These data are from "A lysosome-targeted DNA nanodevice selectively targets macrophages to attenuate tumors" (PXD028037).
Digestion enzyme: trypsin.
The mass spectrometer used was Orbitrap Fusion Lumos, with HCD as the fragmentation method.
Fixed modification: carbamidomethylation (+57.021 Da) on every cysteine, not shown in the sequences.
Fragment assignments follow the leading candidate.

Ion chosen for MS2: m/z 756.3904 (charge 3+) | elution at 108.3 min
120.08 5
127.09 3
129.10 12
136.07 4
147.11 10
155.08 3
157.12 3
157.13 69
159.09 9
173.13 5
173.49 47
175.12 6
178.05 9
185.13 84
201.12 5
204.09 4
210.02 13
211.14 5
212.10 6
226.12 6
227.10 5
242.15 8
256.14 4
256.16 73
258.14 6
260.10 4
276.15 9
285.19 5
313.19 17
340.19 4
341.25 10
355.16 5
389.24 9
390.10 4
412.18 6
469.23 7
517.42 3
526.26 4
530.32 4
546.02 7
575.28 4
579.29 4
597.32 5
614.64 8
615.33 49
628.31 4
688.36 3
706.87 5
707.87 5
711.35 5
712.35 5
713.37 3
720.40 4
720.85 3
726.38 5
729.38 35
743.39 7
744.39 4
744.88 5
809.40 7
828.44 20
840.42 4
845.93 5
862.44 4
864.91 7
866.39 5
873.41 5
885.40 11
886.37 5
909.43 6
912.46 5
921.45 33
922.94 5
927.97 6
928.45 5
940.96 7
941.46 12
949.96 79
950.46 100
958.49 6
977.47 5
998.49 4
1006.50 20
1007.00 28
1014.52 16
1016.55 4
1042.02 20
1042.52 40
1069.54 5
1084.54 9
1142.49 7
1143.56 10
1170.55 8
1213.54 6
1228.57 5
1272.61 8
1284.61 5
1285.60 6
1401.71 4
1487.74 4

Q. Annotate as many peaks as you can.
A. 147.11 -> y1 +K; 276.15 -> y2 +E; 389.24 -> y3 +L; 615.33 -> y5 +PE; 729.38 -> y6 +N; 828.44 -> y7 +V; 1014.52 -> y8 +W; 1143.56 -> y9 +E; 1272.61 -> y10 +E; 1487.74 -> y12 +SK; 744.39 -> y12 2+; 921.45 -> y15 2+ +PQE; 949.96 -> y16 2+ +G; 1006.50 -> y17 2+ +I; 1042.02 -> y18 2+ +A; 185.13 -> b2 +AL; 256.16 -> b3 +A; 129.10 -> y1-H2O; 258.14 -> y2-H2O; 597.32 -> y5-H2O; 711.35 -> y6-H2O; 712.35 -> y6-NH3; 628.31 -> y10-NH3 2+; 912.46 -> y15-H2O 2+; 940.96 -> y16-H2O 2+; 941.46 -> y16-NH3 2+; 157.13 -> a2; 127.09 -> internal GP-CO; 155.08 -> internal GP; 212.10 -> internal NP; 226.12 -> internal PQ; 227.10 -> internal PE; 242.15 -> internal AIG; 340.19 -> internal PEL; 355.16 -> internal PQE; 412.18 -> internal GPQE; 469.23 -> internal PELE; 159.09 -> imm. W; 950.46 -> y16 2+ M+1; 1007.00 -> y17 2+ M+1; 1042.52 -> y18 2+ M+1

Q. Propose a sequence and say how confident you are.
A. ALAIGPQESKEEWVNPELEK
Match confidence: 0.99
Could also be: none found

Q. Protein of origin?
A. Rab11 family-interacting protein 5 (Rab11fip5, Q6ZQ33), residues 957 to 976.